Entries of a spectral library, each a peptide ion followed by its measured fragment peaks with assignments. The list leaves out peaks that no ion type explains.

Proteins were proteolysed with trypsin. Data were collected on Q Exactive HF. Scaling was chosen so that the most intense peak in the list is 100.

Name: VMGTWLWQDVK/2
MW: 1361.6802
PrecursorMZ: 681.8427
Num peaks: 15
101.071 76 imm(Q)
104.053 16 imm(M)
129.101 35 y1-H2O
130.086 20 y1-NH3
147.112 40 y1
159.091 55 imm(W)
203.120 100 a2
231.116 27 b2
246.180 18 y2
386.202 27 y6-NH3(2+)
489.262 21 y4
675.346 45 y5
788.421 29 y6
974.500 19 y7
1132.577 39 y9
Confidence: highly likely

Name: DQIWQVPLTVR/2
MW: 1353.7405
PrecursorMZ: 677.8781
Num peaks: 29
101.071 4 imm(Q)
112.087 2 imm(R-NH3)
159.091 11 imm(W)
175.118 14 y1
183.148 3 int. PL-CO
197.128 2 int. VP
201.121 2 int. TV
211.143 3 int. PL
216.097 4 a2
226.081 7 b2-H2O
227.065 11 b2-NH3
244.092 100 b2
272.173 3 int. IW-CO
274.187 2 y2
300.169 4 int. IW
315.144 9 int. WQ
340.147 3 b3-NH3
357.176 21 b3
375.230 3 y3
428.228 5 int. QIW
543.254 5 b4
568.345 8 y5-NH3
585.370 53 y5
684.439 27 y6
795.464 6 y7-NH3
812.497 41 y7
981.546 3 y8-NH3
998.574 67 y8
1111.666 13 y9
Confidence: almost certain

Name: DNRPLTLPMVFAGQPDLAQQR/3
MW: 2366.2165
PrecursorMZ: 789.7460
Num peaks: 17
101.071 12 imm(Q)
120.080 61 imm(F)
175.118 25 y1
414.224 21 y7(2+)
454.252 22 b8(2+)
502.275 17 y4
569.311 13 b10(2+)
615.354 33 y5
633.833 40 b11-H2O(2+)
810.445 27 b7
827.434 100 y7
934.507 18 y17-NH3(2+)
1012.516 42 y9
1038.528 31 b9
1083.547 16 y10
1137.614 17 b10
1230.632 17 y11
Confidence: almost certain